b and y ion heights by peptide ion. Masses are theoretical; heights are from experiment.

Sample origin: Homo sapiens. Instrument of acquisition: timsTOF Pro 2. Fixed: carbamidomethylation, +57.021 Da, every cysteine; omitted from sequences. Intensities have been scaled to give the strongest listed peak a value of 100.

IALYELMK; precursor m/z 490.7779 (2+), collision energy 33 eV
mz=391.237; i=64; annotation=y3
mz=461.276; i=48; annotation=b4
mz=520.280; i=84; annotation=y4
mz=683.343; i=100; annotation=y5
mz=796.427; i=69; annotation=y6
mz=867.464; i=28; annotation=y7

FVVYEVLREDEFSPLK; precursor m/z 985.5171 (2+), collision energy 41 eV
mz=247.144; i=84; annotation=b2
mz=357.250; i=71; annotation=y3
mz=444.282; i=84; annotation=y4
mz=591.350; i=100; annotation=y5
mz=720.393; i=13; annotation=y6
mz=964.462; i=86; annotation=y8
mz=1006.572; i=33; annotation=b8
mz=1120.563; i=97; annotation=y9
mz=1135.615; i=30; annotation=b9
mz=1461.758; i=66; annotation=y12

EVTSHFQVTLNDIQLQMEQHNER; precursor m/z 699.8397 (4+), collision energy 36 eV
mz=304.162; i=43; annotation=y2
mz=342.165; i=51; annotation=y5^2
mz=406.686; i=35; annotation=y6^2
mz=418.204; i=34; annotation=y3
mz=472.206; i=52; annotation=y7^2
mz=536.235; i=68; annotation=y8^2
mz=554.257; i=41; annotation=b5
mz=555.263; i=94; annotation=y4
mz=592.777; i=96; annotation=y9^2
mz=656.807; i=37; annotation=y10^2
mz=683.322; i=56; annotation=y5
mz=686.331; i=56; annotation=b12^2
mz=701.325; i=100; annotation=b6
mz=713.349; i=38; annotation=y11^2
mz=770.862; i=19; annotation=y12^2
mz=812.365; i=40; annotation=y6
mz=827.884; i=34; annotation=y13^2
mz=829.384; i=43; annotation=b7
mz=884.426; i=30; annotation=y14^2
mz=928.452; i=73; annotation=b8
mz=934.950; i=24; annotation=y15^2
mz=943.405; i=19; annotation=y7
mz=1029.500; i=41; annotation=b9
mz=1071.464; i=77; annotation=y8
mz=1184.548; i=26; annotation=y9
mz=1256.627; i=18; annotation=b11
mz=1312.606; i=33; annotation=y10
mz=1371.654; i=23; annotation=b12
mz=1484.738; i=14; annotation=b13

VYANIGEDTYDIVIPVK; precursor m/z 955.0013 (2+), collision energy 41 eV
mz=246.181; i=25; annotation=y2
mz=263.139; i=36; annotation=b2
mz=334.176; i=48; annotation=b3
mz=343.234; i=100; annotation=y3
mz=448.219; i=35; annotation=b4
mz=456.318; i=23; annotation=y4
mz=555.386; i=21; annotation=y5
mz=561.303; i=33; annotation=b5
mz=618.325; i=9; annotation=b6
mz=668.471; i=17; annotation=y6
mz=747.367; i=24; annotation=b7
mz=783.497; i=14; annotation=y7
mz=862.394; i=19; annotation=b8
mz=946.561; i=27; annotation=y8
mz=963.442; i=19; annotation=b9
mz=1047.609; i=9; annotation=y9
mz=1126.505; i=21; annotation=b10
mz=1162.635; i=18; annotation=y10
mz=1291.678; i=22; annotation=y11
mz=1348.699; i=36; annotation=y12
mz=1354.616; i=9; annotation=b12
mz=1461.784; i=15; annotation=y13

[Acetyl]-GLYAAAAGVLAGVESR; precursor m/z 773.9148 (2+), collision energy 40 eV
mz=213.123; i=18; annotation=b2
mz=262.151; i=27; annotation=y2
mz=376.187; i=100; annotation=b3
mz=391.194; i=11; annotation=y3
mz=447.224; i=81; annotation=b4
mz=490.262; i=27; annotation=y4
mz=518.261; i=28; annotation=b5
mz=547.283; i=19; annotation=y5
mz=589.298; i=43; annotation=b6
mz=618.321; i=49; annotation=y6
mz=660.335; i=15; annotation=b7
mz=717.357; i=19; annotation=b8
mz=731.405; i=40; annotation=y7
mz=816.425; i=27; annotation=b9
mz=830.473; i=22; annotation=y8
mz=887.495; i=33; annotation=y9
mz=929.509; i=11; annotation=b10
mz=958.532; i=24; annotation=y10
mz=1029.569; i=24; annotation=y11
mz=1100.606; i=29; annotation=y12
mz=1171.643; i=11; annotation=y13

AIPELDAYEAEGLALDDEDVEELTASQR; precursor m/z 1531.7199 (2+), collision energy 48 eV
mz=562.294; i=27; annotation=y5
mz=675.378; i=100; annotation=y6
mz=933.464; i=67; annotation=y8
mz=1002.478; i=43; annotation=b9
mz=1202.558; i=12; annotation=b11
mz=1259.579; i=67; annotation=b12
mz=1443.700; i=45; annotation=b14
mz=1556.784; i=27; annotation=b15
mz=1671.811; i=72; annotation=b16
mz=1690.777; i=85; annotation=y15

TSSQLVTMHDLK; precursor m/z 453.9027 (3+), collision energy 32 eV
mz=260.197; i=10; annotation=y2
mz=404.178; i=59; annotation=b4
mz=512.283; i=88; annotation=y4
mz=643.323; i=34; annotation=y5
mz=744.371; i=11; annotation=y6
mz=843.439; i=100; annotation=y7
mz=956.523; i=21; annotation=y8

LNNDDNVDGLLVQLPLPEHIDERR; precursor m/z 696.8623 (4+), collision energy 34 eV
mz=228.134; i=33; annotation=b2
mz=413.220; i=28; annotation=y6^2
mz=457.204; i=49; annotation=b4
mz=460.263; i=44; annotation=y3
mz=526.268; i=38; annotation=y8^2
mz=572.231; i=37; annotation=b5
mz=575.290; i=38; annotation=y4
mz=582.810; i=48; annotation=y9^2
mz=631.336; i=49; annotation=y10^2
mz=686.274; i=35; annotation=b6
mz=687.878; i=54; annotation=y11^2
mz=688.374; i=32; annotation=y5
mz=751.907; i=100; annotation=y12^2
mz=801.442; i=39; annotation=y13^2
mz=825.433; i=14; annotation=y6
mz=857.984; i=31; annotation=y14^2
mz=900.369; i=31; annotation=b8
mz=914.526; i=15; annotation=y15^2
mz=957.391; i=37; annotation=b9
mz=1000.550; i=41; annotation=y17^2
mz=1051.528; i=25; annotation=y8
mz=1070.475; i=44; annotation=b10
mz=1105.576; i=31; annotation=b20^2
mz=1183.559; i=21; annotation=b11
mz=1261.665; i=6; annotation=y10

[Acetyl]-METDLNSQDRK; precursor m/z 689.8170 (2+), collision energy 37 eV
mz=303.101; i=100; annotation=b2
mz=418.241; i=83; annotation=y3
mz=519.176; i=88; annotation=b4
mz=546.299; i=64; annotation=y4
mz=632.260; i=23; annotation=b5
mz=633.331; i=72; annotation=y5
mz=747.374; i=65; annotation=y6
mz=833.335; i=30; annotation=b7
mz=860.458; i=56; annotation=y7
mz=975.485; i=69; annotation=y8
mz=1205.576; i=41; annotation=y10

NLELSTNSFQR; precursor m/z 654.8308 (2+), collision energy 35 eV
mz=228.134; i=66; annotation=b2
mz=357.177; i=72; annotation=b3
mz=470.261; i=80; annotation=b4
mz=752.369; i=56; annotation=y6
mz=839.401; i=87; annotation=y7
mz=952.485; i=74; annotation=y8
mz=1081.527; i=100; annotation=y9

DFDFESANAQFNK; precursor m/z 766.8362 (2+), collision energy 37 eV
mz=261.156; i=32; annotation=y2
mz=263.103; i=57; annotation=b2
mz=378.130; i=100; annotation=b3
mz=408.224; i=54; annotation=y3
mz=525.198; i=35; annotation=b4
mz=536.283; i=20; annotation=y4
mz=607.320; i=38; annotation=y5
mz=654.241; i=6; annotation=b5
mz=721.363; i=69; annotation=y6
mz=792.400; i=29; annotation=y7
mz=879.432; i=73; annotation=y8
mz=997.390; i=32; annotation=b9
mz=1008.474; i=43; annotation=y9
mz=1125.448; i=7; annotation=b10
mz=1155.543; i=63; annotation=y10
mz=1270.570; i=21; annotation=y11

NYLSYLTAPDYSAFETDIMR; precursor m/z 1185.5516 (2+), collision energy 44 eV
mz=391.198; i=27; annotation=b3
mz=419.243; i=51; annotation=y3
mz=478.230; i=61; annotation=b4
mz=534.270; i=48; annotation=y4
mz=641.293; i=39; annotation=b5
mz=754.377; i=28; annotation=b6
mz=764.361; i=41; annotation=y6
mz=855.425; i=100; annotation=b7
mz=911.429; i=52; annotation=y7
mz=926.462; i=47; annotation=b8
mz=1069.498; i=64; annotation=y9
mz=1232.562; i=50; annotation=y10
mz=1444.641; i=67; annotation=y12
mz=1515.678; i=59; annotation=y13
mz=1616.726; i=9; annotation=y14